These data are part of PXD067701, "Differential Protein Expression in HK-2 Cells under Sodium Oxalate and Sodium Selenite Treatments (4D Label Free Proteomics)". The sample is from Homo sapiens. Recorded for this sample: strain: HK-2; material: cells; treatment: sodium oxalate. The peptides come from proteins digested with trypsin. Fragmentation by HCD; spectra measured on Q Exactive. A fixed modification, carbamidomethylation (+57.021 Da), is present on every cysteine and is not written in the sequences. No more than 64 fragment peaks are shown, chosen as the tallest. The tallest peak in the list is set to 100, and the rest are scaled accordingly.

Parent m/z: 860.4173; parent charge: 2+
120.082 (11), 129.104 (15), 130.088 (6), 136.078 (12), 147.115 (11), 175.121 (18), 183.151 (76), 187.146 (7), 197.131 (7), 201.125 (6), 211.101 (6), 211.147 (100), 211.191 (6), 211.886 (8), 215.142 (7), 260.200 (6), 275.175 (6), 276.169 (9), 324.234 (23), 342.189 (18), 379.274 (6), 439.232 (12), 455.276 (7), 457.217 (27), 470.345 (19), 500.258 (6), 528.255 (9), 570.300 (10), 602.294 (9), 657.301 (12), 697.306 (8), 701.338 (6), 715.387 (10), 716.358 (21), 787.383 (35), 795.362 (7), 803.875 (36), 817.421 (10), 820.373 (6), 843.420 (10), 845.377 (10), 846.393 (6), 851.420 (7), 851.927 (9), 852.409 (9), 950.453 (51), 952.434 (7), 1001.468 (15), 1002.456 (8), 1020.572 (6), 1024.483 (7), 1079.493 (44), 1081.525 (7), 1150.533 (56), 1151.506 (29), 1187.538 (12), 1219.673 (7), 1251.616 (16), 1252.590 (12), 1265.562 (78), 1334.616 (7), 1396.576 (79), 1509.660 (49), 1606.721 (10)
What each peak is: 211.147 b2 | 1396.576 y11 | 1265.562 y10 | 183.151 a2 | 1150.533 y9 | 950.453 y7 | 1509.660 y12 | 1079.493 y8 | 803.875 y13^2 | 787.383 y6 | 457.217 int. PLMD | 324.234 b3 | 716.358 y5 | 342.189 int. PLM | 175.121 y1 | 136.078 immonium Y | 439.232 y3 | 657.301 int. PLMDAE | 1606.721 y13 | 570.300 b5 | 851.927 precursor-18^2 isotope | 528.255 int. PLMDA | 602.294 y4 | 276.169 y2 | 795.362 y13-17^2 | 455.276 b4 | 851.420 precursor-18^2
Best candidate: IPLMDAEYANYYTR 99%
Theoretical neutral mass: 1718.7974 Da
Share of listed intensity explained: 71%
Bond coverage: 13 of 13
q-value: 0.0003
Protein: Splicing factor 3B subunit 1 (SF3B1, O75533)
Species: Homo sapiens
Observed mass: 1718.820 Da